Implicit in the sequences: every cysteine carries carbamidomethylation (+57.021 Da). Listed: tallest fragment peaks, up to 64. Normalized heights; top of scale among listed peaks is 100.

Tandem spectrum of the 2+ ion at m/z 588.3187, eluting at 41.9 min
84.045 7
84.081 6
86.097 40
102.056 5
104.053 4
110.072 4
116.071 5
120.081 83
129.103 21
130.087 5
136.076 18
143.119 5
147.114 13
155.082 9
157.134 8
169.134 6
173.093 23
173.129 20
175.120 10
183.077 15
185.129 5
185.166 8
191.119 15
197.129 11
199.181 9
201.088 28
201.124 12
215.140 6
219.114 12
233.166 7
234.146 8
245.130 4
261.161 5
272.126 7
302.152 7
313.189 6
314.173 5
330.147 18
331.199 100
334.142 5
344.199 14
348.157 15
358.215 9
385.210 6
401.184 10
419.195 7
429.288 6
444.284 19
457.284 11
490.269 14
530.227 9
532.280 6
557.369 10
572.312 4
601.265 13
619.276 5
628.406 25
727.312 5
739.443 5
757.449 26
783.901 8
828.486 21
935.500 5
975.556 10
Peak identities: [(147.114, "y(1) +K"), (234.146, "y(2) +S"), (331.199, "y(3) +P"), (444.284, "y(4) +I"), (557.369, "y(5) +I"), (628.406, "y(6) +A"), (757.449, "y(7) +E"), (828.486, "y(8) +A"), (975.556, "y(9) +F"), (201.088, "b(2) +EA"), (348.157, "b(3) +F"), (419.195, "b(4) +A"), (619.276, "b(6) +EA"), (129.103, "y(1)-H2O"), (130.087, "y(1)-NH3"), (313.189, "y(3)-H2O"), (314.173, "y(3)-NH3"), (739.443, "y(7)-H2O"), (183.077, "b(2)-H2O"), (330.147, "b(3)-H2O"), (401.184, "b(4)-H2O"), (530.227, "b(5)-H2O"), (601.265, "b(6)-H2O"), (102.056, "a(1)"), (173.093, "a(2)"), (157.134, "internal AI-CO"), (185.129, "internal AI"), (191.119, "internal AF-CO"), (219.114, "internal AF"), (272.126, "internal AEA"), (385.210, "internal AEAI"), (84.045, "immonium E-H2O"), (84.081, "immonium K-NH3"), (86.097, "immonium L/I"), (120.081, "immonium F")]
Ranked matches: {"EAFAEAIIPSK": "99%"}
Mass error: -0.5 ppm
Matched intensity: 72%
Order taken from the database: E1-A2

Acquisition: The sample: organism: mouse cecal microbiota; treatment: 100% U-13C glucose labelling; medium: deoxygenated M9 medium with 0.3 g/L sodium thioglycolate; setting: anaerobic incubation. Enzyme used for proteolysis: trypsin. Fragment spectra were generated by HCD and measured on Orbitrap Fusion Lumos.